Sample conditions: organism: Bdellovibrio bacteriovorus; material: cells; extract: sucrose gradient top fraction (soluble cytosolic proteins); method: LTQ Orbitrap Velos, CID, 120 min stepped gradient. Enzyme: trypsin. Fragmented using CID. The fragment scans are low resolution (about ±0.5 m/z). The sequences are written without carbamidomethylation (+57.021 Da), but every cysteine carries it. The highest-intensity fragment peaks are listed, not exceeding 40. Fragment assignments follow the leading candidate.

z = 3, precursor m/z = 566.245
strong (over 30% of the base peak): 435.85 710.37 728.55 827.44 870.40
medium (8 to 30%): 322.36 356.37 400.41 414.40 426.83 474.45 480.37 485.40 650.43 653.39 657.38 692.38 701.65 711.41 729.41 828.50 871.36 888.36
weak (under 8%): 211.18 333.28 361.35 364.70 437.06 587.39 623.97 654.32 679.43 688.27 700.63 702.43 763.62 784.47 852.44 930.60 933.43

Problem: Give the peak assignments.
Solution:
y7++	435.85
y6+	710.37
b6+	728.55
b7+	827.44
y7+	870.40
y8++ or b8-H2O++	485.40
y7-H2O++	426.83
b7+ M+1	828.50
b7++	414.40
y2+	322.36
y6+ M+1	711.41
y5+	653.39
y7+ M+1	871.36
b5+	657.38
b6+ M+1	729.41
y6-H2O+	692.38
y5+ M+1	654.32
y7-H2O+	852.44
b11++	623.97
b6++	364.70
b12++	688.27

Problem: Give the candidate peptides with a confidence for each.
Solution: DAHFWAVCGDSEFR 99%